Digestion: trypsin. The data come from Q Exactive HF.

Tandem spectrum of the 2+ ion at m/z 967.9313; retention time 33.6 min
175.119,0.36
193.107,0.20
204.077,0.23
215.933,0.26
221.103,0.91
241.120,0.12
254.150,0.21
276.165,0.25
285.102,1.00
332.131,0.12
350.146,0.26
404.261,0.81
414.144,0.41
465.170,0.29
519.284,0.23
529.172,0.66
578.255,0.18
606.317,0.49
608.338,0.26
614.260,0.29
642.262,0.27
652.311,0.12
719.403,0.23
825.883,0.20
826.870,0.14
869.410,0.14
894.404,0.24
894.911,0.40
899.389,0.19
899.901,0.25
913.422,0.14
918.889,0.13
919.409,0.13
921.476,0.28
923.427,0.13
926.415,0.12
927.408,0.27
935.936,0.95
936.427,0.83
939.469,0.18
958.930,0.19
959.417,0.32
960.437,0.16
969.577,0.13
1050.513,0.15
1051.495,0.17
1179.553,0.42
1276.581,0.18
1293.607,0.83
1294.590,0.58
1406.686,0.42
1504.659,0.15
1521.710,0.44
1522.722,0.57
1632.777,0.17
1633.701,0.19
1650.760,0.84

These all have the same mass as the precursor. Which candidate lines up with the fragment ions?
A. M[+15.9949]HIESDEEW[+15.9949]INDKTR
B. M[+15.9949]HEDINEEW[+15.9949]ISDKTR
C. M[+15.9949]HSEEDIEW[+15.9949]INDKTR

B, peptide M[+15.9949]HEDINEEW[+15.9949]ISDKTR.

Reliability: 90%
What each peak is:
* 175.119 = y1
* 221.103 = b2-CH4SO
* 276.165 = y2
* 285.102 = b2
* 350.146 = b3-CH4SO
* 404.261 = y3
* 414.144 = b3
* 465.170 = b4-CH4SO
* 519.284 = y4
* 529.172 = b4
* 578.255 = b5-CH4SO
* 606.317 = y5
* 614.260 = a5
* 642.262 = b5
* 719.403 = y6
* 825.883 = y13++
* 894.404 = y14++
* 894.911 = y14++ isotope
* 921.476 = y7
* 958.930 = p-H2O++
* 959.417 = p-NH3++
* 1050.513 = y8
* 1179.553 = y9
* 1276.581 = y10-NH3
* 1293.607 = y10
* 1406.686 = y11
* 1521.710 = y12
* 1522.722 = y12 isotope
* 1650.760 = y13